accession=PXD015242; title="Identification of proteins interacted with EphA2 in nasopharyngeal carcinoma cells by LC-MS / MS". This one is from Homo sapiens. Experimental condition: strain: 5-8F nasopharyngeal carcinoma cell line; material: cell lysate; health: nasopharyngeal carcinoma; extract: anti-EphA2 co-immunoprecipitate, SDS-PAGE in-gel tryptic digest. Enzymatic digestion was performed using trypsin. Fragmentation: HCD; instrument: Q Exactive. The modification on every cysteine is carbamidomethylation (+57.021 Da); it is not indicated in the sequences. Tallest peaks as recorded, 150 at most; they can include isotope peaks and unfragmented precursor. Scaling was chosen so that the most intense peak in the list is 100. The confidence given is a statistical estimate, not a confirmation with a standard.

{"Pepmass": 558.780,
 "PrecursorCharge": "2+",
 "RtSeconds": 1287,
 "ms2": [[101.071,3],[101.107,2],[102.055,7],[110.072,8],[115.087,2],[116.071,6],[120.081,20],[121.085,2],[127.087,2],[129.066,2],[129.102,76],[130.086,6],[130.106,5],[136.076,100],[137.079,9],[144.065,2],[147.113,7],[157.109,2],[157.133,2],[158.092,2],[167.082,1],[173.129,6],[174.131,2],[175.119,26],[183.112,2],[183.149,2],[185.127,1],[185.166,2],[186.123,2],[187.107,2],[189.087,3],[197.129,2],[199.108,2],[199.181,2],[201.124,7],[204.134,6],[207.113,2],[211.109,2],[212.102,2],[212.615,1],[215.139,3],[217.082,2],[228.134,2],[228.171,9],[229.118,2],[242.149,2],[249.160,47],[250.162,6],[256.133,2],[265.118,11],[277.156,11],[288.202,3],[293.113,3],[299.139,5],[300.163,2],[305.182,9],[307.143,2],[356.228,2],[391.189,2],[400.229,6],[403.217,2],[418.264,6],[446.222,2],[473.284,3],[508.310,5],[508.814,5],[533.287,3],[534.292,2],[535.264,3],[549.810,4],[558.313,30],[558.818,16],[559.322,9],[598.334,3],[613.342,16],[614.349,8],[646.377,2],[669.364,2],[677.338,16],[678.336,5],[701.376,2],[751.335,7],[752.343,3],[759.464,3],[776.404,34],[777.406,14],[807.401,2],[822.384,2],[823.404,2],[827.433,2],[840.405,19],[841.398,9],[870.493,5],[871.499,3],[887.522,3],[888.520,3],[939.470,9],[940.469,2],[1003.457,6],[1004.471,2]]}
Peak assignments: 136.076 imm. Y, 137.079 imm. Y 13C, 157.109 y_1-H2O, 158.092 y_1-NH3, 175.119 y_1, 249.160 a_2, 250.162 a_2 13C, 277.156 b_2, 288.202 y_2, 473.284 y_4, 613.342 y_6-CH4SO, 614.349 y_6-CH4SO 13C, 677.338 y_6, 678.336 y_6 13C, 776.404 y_7-CH4SO, 777.406 y_7-CH4SO 13C, 840.405 y_7, 939.470 y_8-CH4SO, 940.469 y_8-CH4SO 13C, 1003.457 y_8
Potential peptides:
- IYYGM(ox)NALR	99%
Chemical formula: C50H77N13O14S; Monoisotopic mass: 1115.5434 Da; Bond coverage: 6 of 8; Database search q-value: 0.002; Protein match: Transcription termination factor 1 (TTF1, Q15361); Position in protein: 755-763; Organism: Homo sapiens; Observed mass: 1115.545 Da
Another precursor seems to contribute: VKQLIDITGK [z=2] - 147.113 y_1, 204.134 y_2, 228.171 b_2, 305.182 y_3, 356.228 b_3, 418.264 y_4, 646.377 y_6, 759.464 y_7, 887.522 y_8